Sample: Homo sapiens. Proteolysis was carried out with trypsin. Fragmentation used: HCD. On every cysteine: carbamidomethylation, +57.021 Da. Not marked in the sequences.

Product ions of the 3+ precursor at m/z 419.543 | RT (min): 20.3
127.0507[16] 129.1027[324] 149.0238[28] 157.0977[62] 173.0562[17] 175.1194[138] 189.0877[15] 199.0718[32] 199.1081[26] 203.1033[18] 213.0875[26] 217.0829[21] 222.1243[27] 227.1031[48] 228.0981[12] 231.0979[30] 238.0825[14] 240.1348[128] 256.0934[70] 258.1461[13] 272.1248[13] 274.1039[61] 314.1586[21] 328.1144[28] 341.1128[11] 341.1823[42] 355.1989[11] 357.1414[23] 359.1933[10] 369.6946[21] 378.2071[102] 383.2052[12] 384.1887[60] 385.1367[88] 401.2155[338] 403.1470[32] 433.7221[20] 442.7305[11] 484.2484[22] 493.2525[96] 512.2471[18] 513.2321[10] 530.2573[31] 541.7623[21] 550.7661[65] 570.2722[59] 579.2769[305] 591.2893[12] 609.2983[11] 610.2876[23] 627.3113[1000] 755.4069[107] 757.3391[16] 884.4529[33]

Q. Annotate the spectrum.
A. 175.1194 (y1+), 401.2155 (y3+), 530.2573 (y4+), 627.3113 (y5+), 314.1586 (y5++), 755.4069 (y6+), 378.2071 (y6++), 884.4529 (y7+), 442.7305 (y7++), 493.2525 (y8++), 550.7661 (y9++), 579.2769 (y10++), 157.0977 (b2+), 272.1248 (b3+), 383.2052 (y3-H2O+), 384.1887 (y3-NH3+), 512.2471 (y4-H2O+), 513.2321 (y4-NH3+), 609.2983 (y5-H2O+), 610.2876 (y5-NH3+), 369.6946 (y6-NH3++), 433.7221 (y7-H2O++), 484.2484 (y8-H2O++), 570.2722 (y10-H2O++), 129.1027 (a2+), 173.0562 (GD internal), 189.0877 (DT-CO internal), 199.0718 (DT-H2O internal), 199.1081 (PE-CO internal), 203.1033 (TE-CO internal), 213.0875 (TE-H2O internal), 217.0829 (DT internal), 227.1031 (PE internal), 231.0979 (TE internal), 240.1348 (EK-H2O internal), 256.0934 (GDT-H2O internal), 258.1461 (EK internal), 274.1039 (GDT internal), 341.1823 (TEK-H2O internal), 355.1989 (EKP internal), 359.1933 (TEK internal), 403.1470 (GDTE internal)

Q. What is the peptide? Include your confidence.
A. VGDTEKPEPER
Confidence: 99%
Runners-up: nothing close

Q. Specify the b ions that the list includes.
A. b2 and b3.

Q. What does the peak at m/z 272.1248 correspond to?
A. The peak at m/z 272.1248 comes from b3+, that is, the first 3 residues (VGD), charge 1+.